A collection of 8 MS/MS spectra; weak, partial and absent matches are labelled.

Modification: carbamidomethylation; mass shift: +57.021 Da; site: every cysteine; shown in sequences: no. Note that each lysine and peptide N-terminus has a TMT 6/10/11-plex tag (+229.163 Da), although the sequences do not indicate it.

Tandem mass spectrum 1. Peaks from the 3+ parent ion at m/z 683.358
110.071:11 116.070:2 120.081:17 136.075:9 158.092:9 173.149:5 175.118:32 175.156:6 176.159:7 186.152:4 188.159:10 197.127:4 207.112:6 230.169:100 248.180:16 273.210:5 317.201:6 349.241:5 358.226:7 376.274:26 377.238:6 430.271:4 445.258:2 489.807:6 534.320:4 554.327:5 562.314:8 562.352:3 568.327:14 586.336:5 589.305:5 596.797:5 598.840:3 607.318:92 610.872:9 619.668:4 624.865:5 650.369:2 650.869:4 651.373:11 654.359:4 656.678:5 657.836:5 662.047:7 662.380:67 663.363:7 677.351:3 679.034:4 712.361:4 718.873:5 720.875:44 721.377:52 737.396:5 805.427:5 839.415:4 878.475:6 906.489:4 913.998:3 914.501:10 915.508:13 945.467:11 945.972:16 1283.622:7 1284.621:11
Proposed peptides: no reliable match
Observed mass: 2047.052 Da

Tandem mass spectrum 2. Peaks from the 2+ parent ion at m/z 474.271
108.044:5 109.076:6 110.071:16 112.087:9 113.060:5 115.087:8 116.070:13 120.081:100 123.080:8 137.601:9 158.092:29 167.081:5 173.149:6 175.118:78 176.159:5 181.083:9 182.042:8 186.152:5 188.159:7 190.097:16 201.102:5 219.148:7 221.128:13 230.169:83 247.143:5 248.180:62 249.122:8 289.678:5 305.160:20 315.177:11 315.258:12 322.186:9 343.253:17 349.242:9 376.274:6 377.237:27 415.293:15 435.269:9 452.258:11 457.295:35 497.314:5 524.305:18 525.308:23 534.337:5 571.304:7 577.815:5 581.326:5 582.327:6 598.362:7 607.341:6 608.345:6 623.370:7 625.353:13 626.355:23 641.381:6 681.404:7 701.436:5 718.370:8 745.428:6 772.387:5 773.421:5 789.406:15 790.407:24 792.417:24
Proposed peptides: none found
Observed mass: 946.527 Da

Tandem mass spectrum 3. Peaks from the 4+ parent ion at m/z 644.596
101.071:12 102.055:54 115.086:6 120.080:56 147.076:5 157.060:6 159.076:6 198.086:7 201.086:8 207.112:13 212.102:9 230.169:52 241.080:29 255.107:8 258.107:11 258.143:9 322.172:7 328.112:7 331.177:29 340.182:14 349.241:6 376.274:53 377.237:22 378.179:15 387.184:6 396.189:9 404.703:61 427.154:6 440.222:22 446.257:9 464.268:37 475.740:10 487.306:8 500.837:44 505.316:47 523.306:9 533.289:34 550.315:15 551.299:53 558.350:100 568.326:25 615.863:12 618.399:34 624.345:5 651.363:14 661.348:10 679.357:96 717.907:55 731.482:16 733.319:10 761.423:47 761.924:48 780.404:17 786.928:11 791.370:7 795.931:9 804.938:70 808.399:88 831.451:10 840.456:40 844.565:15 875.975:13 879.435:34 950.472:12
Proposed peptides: no peptide assigned
Observed mass: 2574.355 Da

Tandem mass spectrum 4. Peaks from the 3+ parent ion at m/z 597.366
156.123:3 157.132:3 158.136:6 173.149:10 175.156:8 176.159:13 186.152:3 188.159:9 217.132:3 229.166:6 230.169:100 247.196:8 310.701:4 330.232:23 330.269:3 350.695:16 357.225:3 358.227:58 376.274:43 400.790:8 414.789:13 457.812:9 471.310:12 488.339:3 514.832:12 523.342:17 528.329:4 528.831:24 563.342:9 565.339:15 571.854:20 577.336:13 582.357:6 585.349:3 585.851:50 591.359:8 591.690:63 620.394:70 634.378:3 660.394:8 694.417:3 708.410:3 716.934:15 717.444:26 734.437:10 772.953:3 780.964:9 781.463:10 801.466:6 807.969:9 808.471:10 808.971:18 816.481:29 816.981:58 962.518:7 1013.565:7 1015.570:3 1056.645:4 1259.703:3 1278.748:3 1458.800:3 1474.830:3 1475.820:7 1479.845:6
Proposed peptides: not identified
Observed mass: 1789.076 Da

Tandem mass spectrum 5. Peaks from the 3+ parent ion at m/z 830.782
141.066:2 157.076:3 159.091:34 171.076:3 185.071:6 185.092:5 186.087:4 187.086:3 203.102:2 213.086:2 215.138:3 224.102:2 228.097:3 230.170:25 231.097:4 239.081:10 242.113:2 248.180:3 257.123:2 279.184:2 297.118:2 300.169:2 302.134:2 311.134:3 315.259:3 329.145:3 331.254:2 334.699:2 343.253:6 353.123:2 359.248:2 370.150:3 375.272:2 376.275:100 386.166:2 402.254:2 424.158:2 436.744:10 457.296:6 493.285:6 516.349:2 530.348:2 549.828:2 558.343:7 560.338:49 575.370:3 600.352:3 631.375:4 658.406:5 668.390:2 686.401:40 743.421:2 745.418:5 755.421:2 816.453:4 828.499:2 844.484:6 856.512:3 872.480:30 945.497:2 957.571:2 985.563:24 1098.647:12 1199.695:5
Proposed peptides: no peptide assigned
Observed mass: 2489.324 Da

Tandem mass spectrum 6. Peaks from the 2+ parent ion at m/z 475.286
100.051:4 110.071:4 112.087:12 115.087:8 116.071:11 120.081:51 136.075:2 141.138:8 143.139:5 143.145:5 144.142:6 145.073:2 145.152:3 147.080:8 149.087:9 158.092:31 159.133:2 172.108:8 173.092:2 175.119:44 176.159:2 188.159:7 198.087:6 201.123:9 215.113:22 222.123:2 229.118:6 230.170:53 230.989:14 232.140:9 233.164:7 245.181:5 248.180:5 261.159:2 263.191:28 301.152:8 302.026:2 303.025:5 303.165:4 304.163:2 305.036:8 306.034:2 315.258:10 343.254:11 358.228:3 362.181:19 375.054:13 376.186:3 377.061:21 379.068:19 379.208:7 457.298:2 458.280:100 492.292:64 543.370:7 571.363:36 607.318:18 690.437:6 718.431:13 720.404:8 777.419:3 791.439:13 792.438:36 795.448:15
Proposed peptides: not identified
Observed mass: 948.557 Da

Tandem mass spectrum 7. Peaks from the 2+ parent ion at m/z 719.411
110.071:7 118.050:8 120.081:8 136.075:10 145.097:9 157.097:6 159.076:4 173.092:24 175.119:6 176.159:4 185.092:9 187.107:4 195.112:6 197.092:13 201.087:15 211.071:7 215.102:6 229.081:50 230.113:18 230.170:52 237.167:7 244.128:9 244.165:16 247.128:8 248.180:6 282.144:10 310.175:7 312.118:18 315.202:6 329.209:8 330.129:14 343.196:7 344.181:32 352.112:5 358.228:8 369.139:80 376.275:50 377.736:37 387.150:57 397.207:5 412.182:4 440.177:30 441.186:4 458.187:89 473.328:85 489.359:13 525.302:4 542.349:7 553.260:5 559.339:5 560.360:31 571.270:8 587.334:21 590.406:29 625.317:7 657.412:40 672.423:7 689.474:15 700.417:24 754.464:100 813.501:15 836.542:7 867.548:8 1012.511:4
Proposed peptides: none found
Observed mass: 1436.807 Da

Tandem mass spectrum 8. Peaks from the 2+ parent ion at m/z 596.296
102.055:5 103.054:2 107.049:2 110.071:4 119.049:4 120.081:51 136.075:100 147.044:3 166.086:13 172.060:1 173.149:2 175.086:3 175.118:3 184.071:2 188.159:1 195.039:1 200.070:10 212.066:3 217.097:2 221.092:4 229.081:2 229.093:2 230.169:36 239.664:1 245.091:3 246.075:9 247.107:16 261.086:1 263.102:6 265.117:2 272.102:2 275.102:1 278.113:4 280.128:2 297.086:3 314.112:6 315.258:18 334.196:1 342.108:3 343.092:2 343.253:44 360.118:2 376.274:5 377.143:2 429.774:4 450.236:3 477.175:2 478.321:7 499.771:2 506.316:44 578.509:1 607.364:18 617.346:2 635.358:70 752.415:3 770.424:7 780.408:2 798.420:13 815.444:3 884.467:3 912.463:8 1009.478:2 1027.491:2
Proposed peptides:
1) LYEYNNF 85%
Molecular formula: C54[13C]4H79N10[15N]O16
Monoisotopic mass: 1190.5811 Da
Share of listed intensity explained: 79%
Bonds covered: 6 of 6
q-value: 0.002
Observed mass: 1190.577 Da
Residues the ladder does not order: none
Fragment ions: 102.055 Imm-E; 120.081 Imm-F; 136.075 Imm-Y; 166.086 y1; 229.093 int NN; 230.169 cleaved tag; 263.102 y2-NH3; 278.113 int YN; 280.128 y2; 315.258 a1; 343.253 b1; 377.143 y3-NH3; 478.321 a2; 506.316 b2; 607.364 a3; 617.346 b3-H2O; 635.358 b3; 770.424 a4; 780.408 b4-H2O; 798.420 b4; 884.467 a5; 912.463 b5; 1009.478 b6-NH3

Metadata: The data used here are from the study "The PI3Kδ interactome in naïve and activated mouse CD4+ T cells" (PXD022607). organism=Mus musculus. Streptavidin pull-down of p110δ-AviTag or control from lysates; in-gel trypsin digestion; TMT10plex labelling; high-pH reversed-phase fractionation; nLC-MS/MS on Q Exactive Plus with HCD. The sample: material: CD4+ T cell blasts; extract: streptavidin affinity purification; mixed: p110δ-AviTag vs control pull-down, unstimulated vs TCR-stimulated. The digest was prepared with trypsin. MS instrument: Q Exactive Plus | fragmentation: HCD.